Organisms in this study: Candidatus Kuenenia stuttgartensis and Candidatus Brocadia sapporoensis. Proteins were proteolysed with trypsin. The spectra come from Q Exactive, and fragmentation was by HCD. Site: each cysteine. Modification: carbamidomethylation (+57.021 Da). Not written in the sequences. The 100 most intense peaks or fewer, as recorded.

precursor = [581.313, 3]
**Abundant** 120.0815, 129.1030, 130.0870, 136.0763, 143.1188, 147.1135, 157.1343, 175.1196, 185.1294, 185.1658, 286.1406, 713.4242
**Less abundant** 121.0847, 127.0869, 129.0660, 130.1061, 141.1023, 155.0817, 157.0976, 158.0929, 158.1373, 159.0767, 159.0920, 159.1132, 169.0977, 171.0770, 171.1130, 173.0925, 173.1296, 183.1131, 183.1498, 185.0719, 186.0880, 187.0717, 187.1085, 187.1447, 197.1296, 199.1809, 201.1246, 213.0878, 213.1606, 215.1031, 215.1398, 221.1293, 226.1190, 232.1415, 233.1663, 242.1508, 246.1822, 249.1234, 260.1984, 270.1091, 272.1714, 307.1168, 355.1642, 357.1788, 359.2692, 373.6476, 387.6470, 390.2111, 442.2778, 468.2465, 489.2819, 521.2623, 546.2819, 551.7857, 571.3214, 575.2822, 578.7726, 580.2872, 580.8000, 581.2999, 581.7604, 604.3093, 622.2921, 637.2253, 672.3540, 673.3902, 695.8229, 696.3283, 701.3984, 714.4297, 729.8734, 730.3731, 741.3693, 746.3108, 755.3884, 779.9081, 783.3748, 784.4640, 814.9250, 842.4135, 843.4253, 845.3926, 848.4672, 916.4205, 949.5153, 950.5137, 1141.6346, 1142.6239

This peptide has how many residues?
The peptide is 17 residues long.

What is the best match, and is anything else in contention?
IAVDAMGGDKAPQEIVK
Conf.: 99%

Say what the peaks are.
147.1135	y1+ +K
246.1822	y2+ +V
359.2692	y3+ +I
713.4242	y6+ +PQE
784.4640	y7+ +A
1141.6346	y11+
571.3214	y11++
672.3540	y13++ +AM
729.8734	y14++ +D
814.9250	y16++ +AV
185.1294	b2+ +IA
129.1030	y1-H2O+
130.0870	y1-NH3+
157.1343	a2+
286.1406	internal AVD
355.1642	internal PQE
357.1788	internal AVDA
468.2465	internal PQEI
130.1061	y1-H2O+ 13C
158.1373	a2+ 13C
714.4297	y6+ 13C
730.3731	y14++ 13C

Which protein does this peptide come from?
Phosphate acyltransferase (plsX, Q1PYH2, Kuenenia stuttgartiensis), residues 3 to 19.

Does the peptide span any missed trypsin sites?
1 missed, following K10.